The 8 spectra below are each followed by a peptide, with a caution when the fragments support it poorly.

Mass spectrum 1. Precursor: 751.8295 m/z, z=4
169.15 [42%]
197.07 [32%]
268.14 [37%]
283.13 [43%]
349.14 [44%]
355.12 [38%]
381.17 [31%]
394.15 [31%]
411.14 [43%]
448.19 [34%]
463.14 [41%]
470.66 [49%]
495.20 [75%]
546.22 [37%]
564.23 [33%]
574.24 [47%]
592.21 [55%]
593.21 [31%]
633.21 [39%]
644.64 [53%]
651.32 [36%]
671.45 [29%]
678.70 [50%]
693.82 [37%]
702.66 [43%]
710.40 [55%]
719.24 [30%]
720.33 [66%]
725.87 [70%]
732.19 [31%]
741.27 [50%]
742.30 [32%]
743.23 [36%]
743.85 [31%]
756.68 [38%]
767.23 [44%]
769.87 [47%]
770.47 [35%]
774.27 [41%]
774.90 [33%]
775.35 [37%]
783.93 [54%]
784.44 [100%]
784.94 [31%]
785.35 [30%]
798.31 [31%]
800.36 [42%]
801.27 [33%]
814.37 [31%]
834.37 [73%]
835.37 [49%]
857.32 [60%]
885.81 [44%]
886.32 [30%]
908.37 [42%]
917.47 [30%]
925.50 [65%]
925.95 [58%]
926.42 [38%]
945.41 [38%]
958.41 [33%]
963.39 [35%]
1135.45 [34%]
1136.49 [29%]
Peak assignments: none made
Sequences that fit: not identified

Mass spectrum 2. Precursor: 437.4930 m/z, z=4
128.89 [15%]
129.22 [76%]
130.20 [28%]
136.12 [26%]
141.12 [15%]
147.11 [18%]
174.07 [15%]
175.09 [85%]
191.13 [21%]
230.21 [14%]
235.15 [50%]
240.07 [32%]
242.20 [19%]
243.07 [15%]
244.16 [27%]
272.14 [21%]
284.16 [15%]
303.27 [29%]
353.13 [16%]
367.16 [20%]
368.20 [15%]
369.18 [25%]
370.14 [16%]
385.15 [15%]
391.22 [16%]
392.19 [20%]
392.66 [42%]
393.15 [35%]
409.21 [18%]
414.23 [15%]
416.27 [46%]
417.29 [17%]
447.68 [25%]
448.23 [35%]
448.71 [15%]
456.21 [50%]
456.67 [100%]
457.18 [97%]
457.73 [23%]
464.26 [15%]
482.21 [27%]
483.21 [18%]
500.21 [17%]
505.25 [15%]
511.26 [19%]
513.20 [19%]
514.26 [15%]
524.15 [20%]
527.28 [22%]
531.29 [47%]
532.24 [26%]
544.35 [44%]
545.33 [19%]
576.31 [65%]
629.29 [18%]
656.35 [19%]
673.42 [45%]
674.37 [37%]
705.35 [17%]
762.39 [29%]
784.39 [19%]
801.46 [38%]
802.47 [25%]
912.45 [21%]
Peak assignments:
y1	175.09
y2	303.27
y3	416.27
y4	544.35
y5	673.42
y6	801.46
b6	705.35
y4-NH3	527.28
y5-NH3	656.35
y6-NH3	784.39
y7-NH3	912.45
a2	174.07
y3 iso1	417.29
y4 iso1	545.33
y6 iso1	802.47
Sequences that fit:
* NSLKDFLQQEQLKR (98%)
Modified residues: none
Mass error: +0.3 ppm
Bonds covered: 7 of 13
Source protein: Threonine--tRNA ligase (thrS, Q115S7)
Residues: 235-248

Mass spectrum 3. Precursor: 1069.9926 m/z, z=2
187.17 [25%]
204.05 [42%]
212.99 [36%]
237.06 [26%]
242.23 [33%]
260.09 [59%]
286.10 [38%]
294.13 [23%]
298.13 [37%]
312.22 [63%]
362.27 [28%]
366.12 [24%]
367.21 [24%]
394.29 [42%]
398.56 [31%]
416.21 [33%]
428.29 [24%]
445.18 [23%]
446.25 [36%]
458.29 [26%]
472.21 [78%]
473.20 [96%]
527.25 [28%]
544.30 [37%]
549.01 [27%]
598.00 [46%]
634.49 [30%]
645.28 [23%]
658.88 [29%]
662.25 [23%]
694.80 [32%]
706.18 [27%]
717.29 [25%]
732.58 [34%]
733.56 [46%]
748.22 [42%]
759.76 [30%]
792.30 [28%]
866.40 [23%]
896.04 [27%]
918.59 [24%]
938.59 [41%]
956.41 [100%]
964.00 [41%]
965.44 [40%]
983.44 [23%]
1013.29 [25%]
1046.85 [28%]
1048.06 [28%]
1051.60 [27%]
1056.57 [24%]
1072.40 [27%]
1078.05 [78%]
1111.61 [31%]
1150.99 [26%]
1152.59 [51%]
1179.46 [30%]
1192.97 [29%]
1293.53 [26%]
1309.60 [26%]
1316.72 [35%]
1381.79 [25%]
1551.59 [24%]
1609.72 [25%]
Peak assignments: none made
Sequences that fit: no confident match

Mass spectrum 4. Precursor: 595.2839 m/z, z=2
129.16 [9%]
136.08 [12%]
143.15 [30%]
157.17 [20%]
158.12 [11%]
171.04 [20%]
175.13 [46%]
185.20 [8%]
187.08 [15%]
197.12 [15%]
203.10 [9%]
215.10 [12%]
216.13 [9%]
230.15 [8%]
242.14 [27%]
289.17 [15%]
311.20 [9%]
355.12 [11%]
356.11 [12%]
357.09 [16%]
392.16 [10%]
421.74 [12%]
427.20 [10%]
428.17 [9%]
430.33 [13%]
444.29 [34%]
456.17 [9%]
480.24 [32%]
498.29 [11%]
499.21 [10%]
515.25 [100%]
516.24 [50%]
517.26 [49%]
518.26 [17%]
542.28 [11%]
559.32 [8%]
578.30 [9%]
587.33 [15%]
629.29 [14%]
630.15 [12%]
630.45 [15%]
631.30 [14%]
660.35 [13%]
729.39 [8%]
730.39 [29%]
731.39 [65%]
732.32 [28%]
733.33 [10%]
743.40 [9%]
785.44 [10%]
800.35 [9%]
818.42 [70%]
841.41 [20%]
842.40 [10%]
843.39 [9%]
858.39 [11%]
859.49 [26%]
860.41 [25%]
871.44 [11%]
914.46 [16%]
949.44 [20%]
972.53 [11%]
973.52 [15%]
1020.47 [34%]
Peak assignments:
y1	175.13
b2	242.14
b3	357.09
b4	444.29
b6	800.35
b7	914.46
y1-H2O	157.17
b4-NH3	427.20
Sequences that fit:
* KIDSIY[+79.9663]NTR (55%)
* KIDSIYNT[+79.9663]R (10%)

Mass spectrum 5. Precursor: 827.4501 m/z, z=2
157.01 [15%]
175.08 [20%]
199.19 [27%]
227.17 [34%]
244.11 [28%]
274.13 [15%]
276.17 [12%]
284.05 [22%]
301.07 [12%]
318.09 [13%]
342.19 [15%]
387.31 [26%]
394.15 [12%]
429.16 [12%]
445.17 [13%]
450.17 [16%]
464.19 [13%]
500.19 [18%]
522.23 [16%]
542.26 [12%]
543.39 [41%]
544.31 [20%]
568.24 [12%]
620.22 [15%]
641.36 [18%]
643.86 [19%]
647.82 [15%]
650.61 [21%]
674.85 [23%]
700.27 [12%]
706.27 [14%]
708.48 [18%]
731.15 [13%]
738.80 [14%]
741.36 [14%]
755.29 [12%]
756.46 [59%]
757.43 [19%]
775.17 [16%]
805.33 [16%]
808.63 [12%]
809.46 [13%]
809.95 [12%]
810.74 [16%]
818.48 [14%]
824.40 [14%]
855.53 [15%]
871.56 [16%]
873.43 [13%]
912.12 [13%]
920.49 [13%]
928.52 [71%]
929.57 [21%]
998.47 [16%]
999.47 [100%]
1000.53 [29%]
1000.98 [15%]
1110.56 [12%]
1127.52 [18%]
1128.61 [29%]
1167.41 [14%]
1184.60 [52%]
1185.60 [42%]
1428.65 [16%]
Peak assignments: none made
Sequences that fit: unidentified

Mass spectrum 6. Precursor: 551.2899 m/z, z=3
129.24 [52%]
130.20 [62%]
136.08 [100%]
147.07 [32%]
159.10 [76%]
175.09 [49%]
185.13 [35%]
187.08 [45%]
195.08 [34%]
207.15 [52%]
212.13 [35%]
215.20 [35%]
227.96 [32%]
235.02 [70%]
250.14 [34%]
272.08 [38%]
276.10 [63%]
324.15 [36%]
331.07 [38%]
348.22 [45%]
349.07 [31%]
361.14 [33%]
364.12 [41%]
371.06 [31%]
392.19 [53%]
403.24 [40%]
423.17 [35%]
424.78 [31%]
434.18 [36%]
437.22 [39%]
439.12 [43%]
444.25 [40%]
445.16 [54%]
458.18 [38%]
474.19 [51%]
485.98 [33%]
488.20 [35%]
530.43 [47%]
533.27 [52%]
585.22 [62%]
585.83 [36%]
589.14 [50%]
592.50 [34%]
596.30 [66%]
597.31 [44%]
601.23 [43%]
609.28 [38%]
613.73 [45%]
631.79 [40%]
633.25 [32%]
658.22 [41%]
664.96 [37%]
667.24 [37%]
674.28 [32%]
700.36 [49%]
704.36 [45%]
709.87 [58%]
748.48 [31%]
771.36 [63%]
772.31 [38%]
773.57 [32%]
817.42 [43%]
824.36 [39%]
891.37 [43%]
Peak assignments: none made
Sequences that fit: unassigned

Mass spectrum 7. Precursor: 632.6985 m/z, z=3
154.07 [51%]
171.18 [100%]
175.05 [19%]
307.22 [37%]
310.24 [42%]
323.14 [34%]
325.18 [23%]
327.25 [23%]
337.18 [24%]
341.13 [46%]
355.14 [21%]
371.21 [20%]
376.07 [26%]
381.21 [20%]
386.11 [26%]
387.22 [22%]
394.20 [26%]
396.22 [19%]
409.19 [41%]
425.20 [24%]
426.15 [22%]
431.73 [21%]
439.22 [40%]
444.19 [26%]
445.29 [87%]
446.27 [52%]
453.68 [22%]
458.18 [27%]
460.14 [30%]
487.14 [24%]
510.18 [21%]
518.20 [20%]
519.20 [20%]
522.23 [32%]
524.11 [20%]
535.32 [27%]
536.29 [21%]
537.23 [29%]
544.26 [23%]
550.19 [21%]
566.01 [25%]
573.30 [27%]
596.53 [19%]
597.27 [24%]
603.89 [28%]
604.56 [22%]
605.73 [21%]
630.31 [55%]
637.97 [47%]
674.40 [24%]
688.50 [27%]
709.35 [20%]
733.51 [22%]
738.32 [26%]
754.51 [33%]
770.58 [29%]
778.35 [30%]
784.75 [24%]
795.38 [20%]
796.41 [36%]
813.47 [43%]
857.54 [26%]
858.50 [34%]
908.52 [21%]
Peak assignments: none made
Sequences that fit: none found

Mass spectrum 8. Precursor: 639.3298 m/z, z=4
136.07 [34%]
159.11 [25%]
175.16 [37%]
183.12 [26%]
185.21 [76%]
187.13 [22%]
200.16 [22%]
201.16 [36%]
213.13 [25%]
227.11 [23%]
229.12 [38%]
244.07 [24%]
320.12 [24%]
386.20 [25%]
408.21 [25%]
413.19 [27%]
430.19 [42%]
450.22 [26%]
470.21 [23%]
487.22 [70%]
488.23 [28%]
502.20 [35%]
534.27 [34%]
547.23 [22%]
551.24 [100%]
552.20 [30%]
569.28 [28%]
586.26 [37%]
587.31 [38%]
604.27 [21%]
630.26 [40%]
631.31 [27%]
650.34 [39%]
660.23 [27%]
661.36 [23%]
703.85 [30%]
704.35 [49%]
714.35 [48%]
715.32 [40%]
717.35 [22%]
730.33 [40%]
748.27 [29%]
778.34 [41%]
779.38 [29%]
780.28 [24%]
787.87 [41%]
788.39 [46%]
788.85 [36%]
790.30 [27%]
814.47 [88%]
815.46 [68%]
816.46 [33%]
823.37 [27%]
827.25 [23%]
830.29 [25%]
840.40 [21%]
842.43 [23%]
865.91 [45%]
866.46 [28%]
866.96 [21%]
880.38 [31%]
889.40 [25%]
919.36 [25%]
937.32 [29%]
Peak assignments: none made
Sequences that fit: unknown

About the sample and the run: The sample originates from Trichodesmium erythraeum IMS101. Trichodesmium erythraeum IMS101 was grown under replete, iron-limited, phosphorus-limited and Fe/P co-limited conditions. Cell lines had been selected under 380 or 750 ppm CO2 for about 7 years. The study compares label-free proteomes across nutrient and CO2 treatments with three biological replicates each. Digestion of the proteins employed trypsin. The data come from Orbitrap Fusion. Fragment m/z values are accurate only to about 0.5.